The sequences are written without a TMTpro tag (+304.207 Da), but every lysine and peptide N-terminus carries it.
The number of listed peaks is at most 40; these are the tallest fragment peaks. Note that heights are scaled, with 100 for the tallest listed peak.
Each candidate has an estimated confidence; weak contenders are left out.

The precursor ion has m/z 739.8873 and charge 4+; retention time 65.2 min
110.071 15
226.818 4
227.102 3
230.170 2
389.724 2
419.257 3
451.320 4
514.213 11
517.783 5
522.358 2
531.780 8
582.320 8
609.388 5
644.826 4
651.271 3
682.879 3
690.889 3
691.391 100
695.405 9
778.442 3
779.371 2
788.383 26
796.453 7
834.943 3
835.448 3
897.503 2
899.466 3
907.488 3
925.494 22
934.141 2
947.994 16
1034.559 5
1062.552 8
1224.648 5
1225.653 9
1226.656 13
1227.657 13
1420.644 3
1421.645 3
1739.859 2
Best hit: NYLTEHPEATDPRDYLQSAK, probability 99%
Error: -0.8 ppm; Observed mass: 2955.520 Da
Matched peaks:
ion	m/z
y9++	691.39
b11++	788.38
b5	925.49
y14++	947.99
H immonium	110.07
internal PEATD	514.21
b3	695.41
b6	1062.55
b6++	531.78
b2	582.32
b4	796.45
y3	609.39
a6	1034.56
b8++	644.83
y1	451.32
b1	419.26
b5-H2O	907.49
y13++	899.47
y12++ 13C	835.45
b4-H2O	778.44
internal PE	227.10
y12++	834.94
y9-NH3++	682.88
a5	897.50
y2	522.36
b11-H2O++	779.37

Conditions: The protein sample was treated with trypsin for digestion. Acquired on Orbitrap Fusion Lumos.